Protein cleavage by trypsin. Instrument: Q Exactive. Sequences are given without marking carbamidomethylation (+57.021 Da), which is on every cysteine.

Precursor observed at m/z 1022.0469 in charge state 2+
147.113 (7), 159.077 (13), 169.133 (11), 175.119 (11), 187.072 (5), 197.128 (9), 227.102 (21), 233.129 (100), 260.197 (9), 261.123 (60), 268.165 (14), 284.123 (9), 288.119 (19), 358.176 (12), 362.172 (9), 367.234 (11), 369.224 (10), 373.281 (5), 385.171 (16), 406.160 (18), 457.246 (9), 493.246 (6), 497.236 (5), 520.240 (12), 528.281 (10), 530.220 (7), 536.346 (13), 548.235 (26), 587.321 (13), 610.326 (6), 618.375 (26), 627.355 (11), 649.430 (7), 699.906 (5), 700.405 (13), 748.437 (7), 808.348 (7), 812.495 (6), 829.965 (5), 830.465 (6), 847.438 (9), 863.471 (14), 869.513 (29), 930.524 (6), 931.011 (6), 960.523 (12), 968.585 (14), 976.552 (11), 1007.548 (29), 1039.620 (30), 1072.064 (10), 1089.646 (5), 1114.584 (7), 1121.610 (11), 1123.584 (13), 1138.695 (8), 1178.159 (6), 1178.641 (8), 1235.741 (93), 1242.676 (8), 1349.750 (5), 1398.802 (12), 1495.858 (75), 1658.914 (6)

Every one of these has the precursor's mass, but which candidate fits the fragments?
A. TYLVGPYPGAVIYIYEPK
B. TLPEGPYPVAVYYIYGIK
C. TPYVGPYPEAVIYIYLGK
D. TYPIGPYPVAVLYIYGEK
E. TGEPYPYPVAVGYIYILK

E

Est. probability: 99%
Interpreted peaks: 147.113 = y1; 260.197 = y2; 373.281 = y3; 536.346 = y4; 649.430 = y5; 812.495 = y6; 869.513 = y7; 968.585 = y8; 1039.620 = y9; 1138.695 = y10; 1235.741 = y11; 618.375 = y11++; 1398.802 = y12; 699.906 = y12++; 1495.858 = y13; 748.437 = y13++; 1658.914 = y14; 829.965 = y14++; 159.077 = b2; 288.119 = b3; 385.171 = b4; 548.235 = b5; 808.348 = b7; 530.220 = b5-H2O; 520.240 = a5; 169.133 = internal PV-CO; 187.072 = internal GE; 197.128 = internal PV; 227.102 = internal EP; 233.129 = internal PY-CO; 261.123 = internal PY; 268.165 = internal PVA; 284.123 = internal GEP; 358.176 = internal PYP; 367.234 = internal PVAV; 457.246 = internal PYPV; 528.281 = internal PYPVA; 587.321 = internal PVAVGY; 627.355 = internal PYPVAV; 830.465 = y14++ isotope